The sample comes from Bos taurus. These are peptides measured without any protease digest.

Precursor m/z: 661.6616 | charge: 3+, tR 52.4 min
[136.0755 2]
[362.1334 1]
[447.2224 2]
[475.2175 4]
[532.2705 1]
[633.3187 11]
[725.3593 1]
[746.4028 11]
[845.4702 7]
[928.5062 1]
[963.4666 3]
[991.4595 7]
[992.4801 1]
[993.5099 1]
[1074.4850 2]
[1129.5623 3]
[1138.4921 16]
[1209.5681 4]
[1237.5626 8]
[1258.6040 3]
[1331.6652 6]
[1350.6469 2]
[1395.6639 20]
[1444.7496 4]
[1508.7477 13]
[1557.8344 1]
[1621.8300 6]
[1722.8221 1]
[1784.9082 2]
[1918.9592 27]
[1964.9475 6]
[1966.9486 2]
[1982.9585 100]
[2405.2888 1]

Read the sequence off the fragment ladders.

Precursor neutral mass is 1981.963 Da (m/z 661.6616, charge state 3+).

Stepping through the y ions from the C-terminus, beginning from water plus a proton (19.018):
y(n) 532.2705: +513.2527 = residues not identified by this step
y(n) 633.3187: +101.0482 = T
y(n) 746.4028: +113.0841 = L/I
y(n) 845.4702: +99.0674 = V
y(n) 1129.5623: +284.0921 = possibly H + M(+15.99) (order not shown)
y(n) 1258.6040: +129.0417 = E
y(n) 1395.6639: +137.0599 = H
y(n) 1508.7477: +113.0838 = L/I
y(n) 1621.8300: +113.0823 = L/I
y(n) 1784.9082: +163.0782 = Y
Last y ion to MH+: 198.06 = residues not identified by this step

With a proton (1.007) as the starting point, the b ladder from the N-terminus reads:
b(n) 362.1334: +361.1261 = residues not identified by this step
b(n) 475.2175: +113.0841 = L/I
b(n) 725.3593: +250.1418 = possibly H + L/I (order not shown)
b(n) 991.4595: +266.1002 = possibly E + H (order not shown)
b(n) 1138.4921: +147.0326 = M(+15.99)
b(n) 1237.5626: +99.0705 = V
b(n) 1350.6469: +113.0843 = L/I
b(n) 1722.8221: +372.1752 = possibly W + W
Step from the last b ion to MH+ less water: 242.14 = possibly E + L/I, or K + N (order not shown)

Joining the ladders at b 991.4595 and y 1129.5623: 137.04 = H
Joining the ladders at b 1722.8221 and y 532.2705: 271.12 = possibly D + R (order not shown)

These steps get as far as [198.06]YLLHEHM[+15.9949]VLT[271.12][242.14], leaving the gaps open. Read L as L or I.

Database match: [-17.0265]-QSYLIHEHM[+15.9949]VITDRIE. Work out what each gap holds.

[-17.0265]-QS accounts for the 198.06 gap (calc. 198.064).
DR accounts for the 271.12 gap (calc. 271.128).
IE accounts for the 242.14 gap (calc. 242.127).
The whole peptide comes to 1981.957 Da, against 1981.963 measured.

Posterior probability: 99%
Matched peaks:
- 532.2705: y(4)
- 633.3187: y(5)
- 746.4028: y(6)
- 845.4702: y(7)
- 1129.5623: y(9)
- 1258.6040: y(10)
- 1395.6639: y(11)
- 1508.7477: y(12)
- 1621.8300: y(13)
- 1784.9082: y(14)
- 362.1334: b(3)
- 475.2175: b(4)
- 725.3593: b(6)
- 991.4595: b(8)
- 1138.4921: b(9)
- 1237.5626: b(10)
- 1350.6469: b(11)
- 1722.8221: b(14)
- 928.5062: y(8)-CH4SO
- 1331.6652: y(11)-CH4SO
- 1444.7496: y(12)-CH4SO
- 1557.8344: y(13)-CH4SO
- 447.2224: a(4)
- 963.4666: a(8)
- 1209.5681: a(10)
- 1982.9585: precursor
- 136.0755: immonium Y